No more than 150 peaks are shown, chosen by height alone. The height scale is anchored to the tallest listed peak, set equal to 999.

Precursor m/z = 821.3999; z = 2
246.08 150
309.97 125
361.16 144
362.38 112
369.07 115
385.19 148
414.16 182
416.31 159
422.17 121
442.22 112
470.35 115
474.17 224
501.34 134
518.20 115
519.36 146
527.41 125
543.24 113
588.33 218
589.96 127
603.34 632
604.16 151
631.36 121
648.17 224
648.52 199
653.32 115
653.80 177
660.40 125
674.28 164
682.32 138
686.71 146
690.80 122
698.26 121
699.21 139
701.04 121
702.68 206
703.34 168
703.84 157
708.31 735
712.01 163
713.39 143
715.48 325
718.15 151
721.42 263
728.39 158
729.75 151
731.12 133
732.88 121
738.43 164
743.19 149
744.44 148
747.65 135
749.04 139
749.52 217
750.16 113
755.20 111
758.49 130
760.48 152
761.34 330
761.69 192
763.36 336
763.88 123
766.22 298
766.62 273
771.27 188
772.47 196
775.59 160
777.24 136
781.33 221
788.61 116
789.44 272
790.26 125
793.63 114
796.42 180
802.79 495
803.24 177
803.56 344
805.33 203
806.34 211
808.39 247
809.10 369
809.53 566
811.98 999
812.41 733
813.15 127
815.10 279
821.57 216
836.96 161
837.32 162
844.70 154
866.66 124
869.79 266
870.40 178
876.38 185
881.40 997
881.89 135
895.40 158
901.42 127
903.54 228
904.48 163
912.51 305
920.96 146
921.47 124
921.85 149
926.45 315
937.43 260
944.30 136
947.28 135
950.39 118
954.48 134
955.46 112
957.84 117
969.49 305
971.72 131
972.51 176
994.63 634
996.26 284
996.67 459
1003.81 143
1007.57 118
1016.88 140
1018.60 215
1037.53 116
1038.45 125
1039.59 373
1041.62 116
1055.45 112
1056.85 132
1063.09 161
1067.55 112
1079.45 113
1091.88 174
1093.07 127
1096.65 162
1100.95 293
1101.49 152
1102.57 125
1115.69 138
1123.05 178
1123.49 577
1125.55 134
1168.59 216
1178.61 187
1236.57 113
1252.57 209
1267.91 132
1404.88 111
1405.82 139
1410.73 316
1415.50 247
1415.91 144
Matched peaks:
361.16	y3
474.17	y4
603.34	y5
881.40	y7
994.63	y8
1123.49	y9
1252.57	y10
708.31	y11(2+)
519.36	b4
648.17	b5
761.34	b6
876.38	b7
1039.59	b8
1168.59	b9
1410.73	b11
501.34	b4-18
811.98	p-18(2+)
604.16	y5 iso1
Putative peptide: LLYEEIDYELEGR - very high
Modifications: none; Molecular formula: C74H112N16O26; Monoisotopic mass: 1640.7934 Da; Precursor error: -4.9 ppm; Intensity explained: 23%; Cleavages seen: 10 of 12; Neutral mass: 1640.785 Da; Order taken from the database: G12-R13

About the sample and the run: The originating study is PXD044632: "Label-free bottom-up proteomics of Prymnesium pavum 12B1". Taxonomy: Prymnesium parvum. Experimental condition: strain: 12B1; material: lyophilized cell pellet; extract: tryptic peptides (urea/SDS lysate). Proteins were subjected to digestion with trypsin. The spectra come from Orbitrap Fusion, and fragmentation was by CID. The fragment scans are low resolution (about ±0.5 m/z).